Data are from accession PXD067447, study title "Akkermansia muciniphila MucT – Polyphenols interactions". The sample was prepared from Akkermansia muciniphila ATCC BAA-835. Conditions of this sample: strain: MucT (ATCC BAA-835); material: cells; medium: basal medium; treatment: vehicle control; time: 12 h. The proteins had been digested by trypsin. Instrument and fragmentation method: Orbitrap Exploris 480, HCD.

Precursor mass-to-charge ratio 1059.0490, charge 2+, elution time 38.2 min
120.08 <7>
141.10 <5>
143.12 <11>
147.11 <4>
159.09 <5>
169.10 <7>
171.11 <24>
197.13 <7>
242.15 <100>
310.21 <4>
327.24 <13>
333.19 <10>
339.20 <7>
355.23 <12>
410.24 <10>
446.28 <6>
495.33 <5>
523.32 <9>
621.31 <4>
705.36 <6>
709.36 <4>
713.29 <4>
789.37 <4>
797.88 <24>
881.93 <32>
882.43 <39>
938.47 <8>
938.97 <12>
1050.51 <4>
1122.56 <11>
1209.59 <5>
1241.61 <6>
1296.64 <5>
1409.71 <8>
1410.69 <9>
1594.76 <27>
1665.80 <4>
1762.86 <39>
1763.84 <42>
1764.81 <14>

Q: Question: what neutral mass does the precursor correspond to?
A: From (m/z − 1.00728) × 2 we get 2116.083 Da.

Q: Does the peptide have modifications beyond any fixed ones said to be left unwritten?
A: None.

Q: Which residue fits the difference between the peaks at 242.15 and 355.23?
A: The gap amounts to 113.08; the matching residue is leucine or isoleucine (L/I) at residue mass 113.08.

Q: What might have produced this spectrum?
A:
* GIALPAPSNSSPSRITVDGFM (prob. 0.90)

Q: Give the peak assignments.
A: 120.08 is imm F, 141.10 is int. PA-CO, 143.12 is a(2), 169.10 is int. PA, 171.11 is b(2), 242.15 is b(3), 327.24 is a(4), 355.23 is b(4), 495.33 is a(6), 523.32 is b(6), 789.37 is y(15)-NH3(2+), 797.88 is y(15)(2+), 881.93 is y(17)(2+), 882.43 is y(17)(2+) isotope, 938.47 is y(8), 1050.51 is p-NH3(2+), 1122.56 is y(10), 1209.59 is y(11), 1296.64 is y(12), 1410.69 is y(13), 1594.76 is y(15), 1665.80 is y(16), 1762.86 is y(17)

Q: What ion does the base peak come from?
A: m/z 242.15 is identified as b(3), representing the first 3 residues (GIA), charge 1+.